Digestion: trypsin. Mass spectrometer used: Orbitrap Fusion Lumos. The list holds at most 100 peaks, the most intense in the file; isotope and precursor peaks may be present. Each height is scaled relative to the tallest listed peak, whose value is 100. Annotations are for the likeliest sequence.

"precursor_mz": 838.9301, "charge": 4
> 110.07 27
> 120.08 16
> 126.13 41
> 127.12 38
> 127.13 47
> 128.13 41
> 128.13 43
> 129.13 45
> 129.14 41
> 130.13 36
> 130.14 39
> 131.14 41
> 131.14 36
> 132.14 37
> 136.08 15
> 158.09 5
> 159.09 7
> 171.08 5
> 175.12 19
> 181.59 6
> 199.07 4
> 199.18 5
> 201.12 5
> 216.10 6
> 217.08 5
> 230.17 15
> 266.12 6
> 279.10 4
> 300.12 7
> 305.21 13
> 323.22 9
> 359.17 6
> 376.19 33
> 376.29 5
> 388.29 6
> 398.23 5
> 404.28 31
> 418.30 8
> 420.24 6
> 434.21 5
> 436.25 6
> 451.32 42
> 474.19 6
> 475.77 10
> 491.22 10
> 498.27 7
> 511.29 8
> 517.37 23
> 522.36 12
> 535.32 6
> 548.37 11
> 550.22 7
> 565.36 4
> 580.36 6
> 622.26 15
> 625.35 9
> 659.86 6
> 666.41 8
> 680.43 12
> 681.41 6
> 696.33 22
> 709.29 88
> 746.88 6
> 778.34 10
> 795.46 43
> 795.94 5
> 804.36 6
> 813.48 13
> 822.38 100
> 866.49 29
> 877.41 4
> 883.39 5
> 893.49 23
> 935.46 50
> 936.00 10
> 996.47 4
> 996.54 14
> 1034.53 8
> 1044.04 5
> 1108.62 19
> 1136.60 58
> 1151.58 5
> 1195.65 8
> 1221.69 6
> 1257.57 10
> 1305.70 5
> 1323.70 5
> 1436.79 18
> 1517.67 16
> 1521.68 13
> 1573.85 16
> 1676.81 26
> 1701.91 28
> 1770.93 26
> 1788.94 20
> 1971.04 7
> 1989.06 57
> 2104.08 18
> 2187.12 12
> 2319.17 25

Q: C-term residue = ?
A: The residue is arginine (R).

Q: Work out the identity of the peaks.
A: 175.12 (y1 +R), 376.19 (y3 +NS), 491.22 (y4 +D), 622.26 (y5 +M), 709.29 (y6 +S), 822.38 (y7 +L), 935.46 (y8 +I), 1034.53 (y9 +V), 404.28 (b1 +[TMTpro]-V), 517.37 (b2 +L), 680.43 (b3 +Y), 795.46 (b4 +D), 866.49 (b5 +A), 1108.62 (b7 +EI), 1195.65 (b8 +S), 1323.70 (b9 +Q), 1436.79 (b10 +I), 1573.85 (b11 +H), 1701.91 (b12 +Q), 1788.94 (b13 +S), 1989.06 (b15 +VT), 2104.08 (b16 +D), 2319.17 (b18 +TN), 158.09 (y1-NH3), 359.17 (y3-NH3), 474.19 (y4-NH3), 804.36 (y7-H2O), 1305.70 (b9-H2O), 1770.93 (b13-H2O), 936.00 (b14-NH3^2+), 1971.04 (b15-H2O), 1044.04 (b16-NH3^2+), 2187.12 (b17-H2O), 1151.58 (b18-NH3^2+), 376.29 (a1), 199.07 (internal TD-H2O), 201.12 (internal IS), 216.10 (internal SQ), 217.08 (internal TD), 266.12 (internal HQ), 279.10 (internal YD), 110.07 (imm H), 136.08 (imm Y), 305.21 (tag ion), 126.13 (tag reporter), 127.12 (tag reporter), 127.13 (tag reporter), 128.13 (tag reporter), 128.13 (tag reporter), 129.13 (tag reporter), 129.14 (tag reporter), 130.13 (tag reporter), 130.14 (tag reporter), 131.14 (tag reporter), 131.14 (tag reporter), 132.14 (tag reporter)

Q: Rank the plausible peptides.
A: [TMTpro]-VLYDAEISQIHQSVTDTNVILSMDNSR
Assignment confidence: secure
Another precursor seems to contribute: [TMTpro]-LFTFHADIC[Carbamidomethyl]TLPDTEK[TMTpro] (3+), giving 451.32 (y1), 565.36 (b2), 580.36 (y2), 666.41 (b3), 681.41 (y3), 813.48 (b4), 893.49 (y5), 1136.60 (b7)